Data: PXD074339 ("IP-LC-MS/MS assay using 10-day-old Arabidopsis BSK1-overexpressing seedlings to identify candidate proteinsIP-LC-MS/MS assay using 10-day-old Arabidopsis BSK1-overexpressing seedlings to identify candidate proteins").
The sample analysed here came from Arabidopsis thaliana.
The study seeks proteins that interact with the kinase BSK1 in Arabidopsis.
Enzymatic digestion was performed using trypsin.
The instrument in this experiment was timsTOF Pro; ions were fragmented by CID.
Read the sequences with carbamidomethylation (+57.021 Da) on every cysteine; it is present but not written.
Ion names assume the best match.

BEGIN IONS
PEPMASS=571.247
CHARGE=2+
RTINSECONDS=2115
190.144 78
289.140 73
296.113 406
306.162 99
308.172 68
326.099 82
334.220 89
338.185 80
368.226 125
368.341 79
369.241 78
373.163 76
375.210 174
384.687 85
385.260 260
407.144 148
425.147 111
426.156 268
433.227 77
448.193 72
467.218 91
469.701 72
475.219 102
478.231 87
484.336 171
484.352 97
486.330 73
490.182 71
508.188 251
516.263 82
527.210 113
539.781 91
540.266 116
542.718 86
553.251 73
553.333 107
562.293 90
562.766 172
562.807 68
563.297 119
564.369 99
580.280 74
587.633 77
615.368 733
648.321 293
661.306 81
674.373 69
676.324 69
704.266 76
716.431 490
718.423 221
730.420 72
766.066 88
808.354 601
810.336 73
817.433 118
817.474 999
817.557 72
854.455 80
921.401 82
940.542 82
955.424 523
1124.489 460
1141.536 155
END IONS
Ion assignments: 648.321 -> y5, 808.354 -> y6 +C, 955.424 -> y7 +F, 469.701 -> y7-NH3 2+, 306.162 -> a2
Putative peptide: WFCCIRAE
Estimated probability: 90%
Runners-up: none found
PTMs: only the fixed ones
Molecular formula: C50H72N14O13S2
Calculated monoisotopic mass: 1140.4845 Da
Cleavages seen: 3 of 7
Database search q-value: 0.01
Organism: Arabidopsis thaliana